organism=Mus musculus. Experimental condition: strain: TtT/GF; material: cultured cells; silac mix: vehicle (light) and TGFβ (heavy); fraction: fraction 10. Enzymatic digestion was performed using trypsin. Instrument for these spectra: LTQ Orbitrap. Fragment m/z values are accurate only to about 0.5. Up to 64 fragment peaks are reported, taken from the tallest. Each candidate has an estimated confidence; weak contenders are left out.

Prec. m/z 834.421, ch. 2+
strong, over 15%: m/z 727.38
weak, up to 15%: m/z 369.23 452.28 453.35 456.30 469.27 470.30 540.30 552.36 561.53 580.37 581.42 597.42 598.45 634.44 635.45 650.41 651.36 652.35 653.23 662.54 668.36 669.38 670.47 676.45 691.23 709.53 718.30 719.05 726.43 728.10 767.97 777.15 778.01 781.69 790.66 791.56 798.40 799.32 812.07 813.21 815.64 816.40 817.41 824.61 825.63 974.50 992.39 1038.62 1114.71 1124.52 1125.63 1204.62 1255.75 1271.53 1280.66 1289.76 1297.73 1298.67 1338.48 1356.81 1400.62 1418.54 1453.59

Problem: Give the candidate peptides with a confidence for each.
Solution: TLPTGC(+57.02)FNTPSIEK(+6.02)P
Match confidence: confident

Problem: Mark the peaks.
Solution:
  676.45 y6
  1038.62 y9
  1453.59 y13
  727.38 y13 2+
  992.39 b9
  1418.54 b13
  718.30 y13-H2O 2+
  452.28 b5-H2O
  974.50 b9-H2O
  1271.53 b12-H2O
  1400.62 b13-H2O

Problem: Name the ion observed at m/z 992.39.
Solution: The signal at m/z 992.39 is annotated b9: the first 9 residues (TLPTGCFNT), charge 1+.

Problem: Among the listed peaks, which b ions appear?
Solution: b9 and b13.